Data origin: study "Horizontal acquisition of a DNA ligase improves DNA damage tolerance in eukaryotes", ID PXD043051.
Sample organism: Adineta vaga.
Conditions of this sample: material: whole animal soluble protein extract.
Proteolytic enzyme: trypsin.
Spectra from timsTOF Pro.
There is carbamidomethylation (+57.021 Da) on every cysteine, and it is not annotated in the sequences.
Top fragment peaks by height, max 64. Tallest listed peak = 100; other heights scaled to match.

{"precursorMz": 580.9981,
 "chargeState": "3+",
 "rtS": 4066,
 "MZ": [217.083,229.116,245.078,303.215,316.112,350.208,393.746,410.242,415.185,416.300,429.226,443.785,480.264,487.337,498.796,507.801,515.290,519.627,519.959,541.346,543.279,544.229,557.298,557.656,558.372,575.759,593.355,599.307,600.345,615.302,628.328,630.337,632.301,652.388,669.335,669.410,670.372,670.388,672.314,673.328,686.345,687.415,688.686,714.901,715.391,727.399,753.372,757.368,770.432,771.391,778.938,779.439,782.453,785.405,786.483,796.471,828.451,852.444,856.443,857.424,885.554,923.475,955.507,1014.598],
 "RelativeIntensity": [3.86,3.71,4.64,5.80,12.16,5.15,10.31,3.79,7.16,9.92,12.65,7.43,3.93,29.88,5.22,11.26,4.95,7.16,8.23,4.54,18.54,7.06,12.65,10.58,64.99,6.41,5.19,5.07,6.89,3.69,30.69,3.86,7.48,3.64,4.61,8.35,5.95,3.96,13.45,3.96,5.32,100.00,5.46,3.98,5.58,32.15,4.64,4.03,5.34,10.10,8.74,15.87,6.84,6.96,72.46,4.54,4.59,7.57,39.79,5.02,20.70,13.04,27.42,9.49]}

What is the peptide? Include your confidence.
* ALKDEAVEVVEAAIKR (almost certain, 99%)

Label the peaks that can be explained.
217.08 int. DE-28, 245.08 int. DE, 303.22 y2, 316.11 int. DEA, 393.75 y7^2, 410.24 b4-18, 415.19 int. DEAV, 416.30 y3, 487.34 y4, 498.80 y9-18^2, 507.80 y9^2, 519.63 y14^3, 519.96 y14^3 M+1, 541.35 y5-17, 557.30 b5, 558.37 y5, 628.33 b6, 669.41 y6-18, 670.39 y6-17, 687.42 y6, 727.40 b7, 770.43 y14-17^2, 778.94 y14^2, 779.44 y14^2 M+1, 786.48 y7, 828.45 a8, 856.44 b8, 885.55 y8, 955.51 b9, 1014.60 y9